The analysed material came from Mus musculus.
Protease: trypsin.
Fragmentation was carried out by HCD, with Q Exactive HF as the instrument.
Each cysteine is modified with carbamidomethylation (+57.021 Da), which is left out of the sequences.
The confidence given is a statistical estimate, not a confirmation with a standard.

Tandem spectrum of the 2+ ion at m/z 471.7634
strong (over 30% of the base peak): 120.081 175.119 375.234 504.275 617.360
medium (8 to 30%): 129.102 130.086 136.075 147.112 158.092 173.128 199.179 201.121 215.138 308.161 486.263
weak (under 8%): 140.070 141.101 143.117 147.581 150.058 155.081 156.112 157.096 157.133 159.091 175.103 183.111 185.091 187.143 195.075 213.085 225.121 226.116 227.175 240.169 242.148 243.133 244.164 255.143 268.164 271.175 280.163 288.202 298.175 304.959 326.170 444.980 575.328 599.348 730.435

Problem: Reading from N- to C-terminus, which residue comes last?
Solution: Arginine (R)

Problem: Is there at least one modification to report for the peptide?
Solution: Yes, the peptide has cyclisation to pyroglutamate on the N-terminus.

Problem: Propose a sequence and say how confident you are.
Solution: [Gln->pyro-Glu]-QTILESIR [high, 99%]

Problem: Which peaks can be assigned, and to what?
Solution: 175.119: y1 | 288.202: y2 | 375.234: y3 | 504.275: y4 | 617.360: y5 | 730.435: y6 | 213.085: b2 | 326.170: b3 | 158.092: y1-NH3 | 271.175: y2-NH3 | 486.263: y4-H2O | 599.348: y5-H2O | 195.075: b2-H2O | 308.161: b3-H2O | 185.091: a2 | 298.175: a3 | 173.128: SI-CO internal | 183.111: SI-H2O internal | 187.143: TI-CO internal | 199.179: IL-CO internal | 201.121: SI internal | 215.138: TI internal | 225.121: LE-H2O internal | 227.175: IL internal | 243.133: LE internal